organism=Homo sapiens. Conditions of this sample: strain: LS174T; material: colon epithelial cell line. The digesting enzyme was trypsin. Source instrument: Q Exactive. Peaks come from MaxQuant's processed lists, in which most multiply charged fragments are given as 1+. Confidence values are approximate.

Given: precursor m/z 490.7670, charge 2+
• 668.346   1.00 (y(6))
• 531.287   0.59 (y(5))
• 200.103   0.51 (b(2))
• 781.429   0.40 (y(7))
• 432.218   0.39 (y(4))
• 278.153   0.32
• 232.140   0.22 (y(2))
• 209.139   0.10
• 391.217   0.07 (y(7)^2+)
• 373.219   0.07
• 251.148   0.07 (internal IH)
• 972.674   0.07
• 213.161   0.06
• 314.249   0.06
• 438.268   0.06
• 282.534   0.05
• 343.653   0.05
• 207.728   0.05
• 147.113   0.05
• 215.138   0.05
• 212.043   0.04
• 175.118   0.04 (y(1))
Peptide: AQIHVAEGR (99%)
PTMs: none | Formula: C41H69N15O13 | Mass error: -0.5 ppm | Intensity explained: 76% | Bonds covered: 6 of 8 | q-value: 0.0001 | From protein: Pyruvate carboxylase, mitochondrial (PC, P11498)